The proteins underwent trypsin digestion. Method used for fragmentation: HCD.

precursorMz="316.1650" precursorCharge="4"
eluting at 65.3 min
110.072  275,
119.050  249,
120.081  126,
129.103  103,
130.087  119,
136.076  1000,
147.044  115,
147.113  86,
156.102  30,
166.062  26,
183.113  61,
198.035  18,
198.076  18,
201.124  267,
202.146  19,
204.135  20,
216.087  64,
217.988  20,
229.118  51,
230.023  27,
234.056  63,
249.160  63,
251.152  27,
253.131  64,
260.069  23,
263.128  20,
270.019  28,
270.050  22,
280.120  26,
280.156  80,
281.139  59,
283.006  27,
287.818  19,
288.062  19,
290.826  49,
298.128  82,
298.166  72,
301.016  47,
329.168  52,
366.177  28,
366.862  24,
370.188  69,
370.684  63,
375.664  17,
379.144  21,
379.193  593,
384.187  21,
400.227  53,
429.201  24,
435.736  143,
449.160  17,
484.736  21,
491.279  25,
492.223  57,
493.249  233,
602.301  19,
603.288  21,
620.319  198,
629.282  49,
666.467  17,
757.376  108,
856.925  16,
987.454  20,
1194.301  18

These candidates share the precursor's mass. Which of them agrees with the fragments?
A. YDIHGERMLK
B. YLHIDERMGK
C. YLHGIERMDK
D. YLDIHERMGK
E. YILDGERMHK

D (YLDIHERMGK). Tally of matched b and y ions: 4 for A, 7 for B, 4 for C, 12 for D and 7 for E.

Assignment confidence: 99%
Peaks accounted for:
147.113	y(1) +K
204.135	y(2) +G
491.279	y(4) +RM
620.319	y(5) +E
757.376	y(6) +H
379.193	y(6)(2+)
253.131	y(6)(3+)
435.736	y(7)(2+) +I
290.826	y(7)(3+)
493.249	y(8)(2+) +D
329.168	y(8)(3+)
366.862	y(9)(3+) +L
129.103	y(1)-H2O
130.087	y(1)-NH3
602.301	y(5)-H2O
603.288	y(5)-NH3
370.188	y(6)-H2O(2+)
370.684	y(6)-NH3(2+)
484.736	y(8)-NH3(2+)
249.160	a(2)
201.124	internal LD-CO
229.118	internal LD
251.152	internal IH
366.177	internal DIH
110.072	H immonium
136.076	Y immonium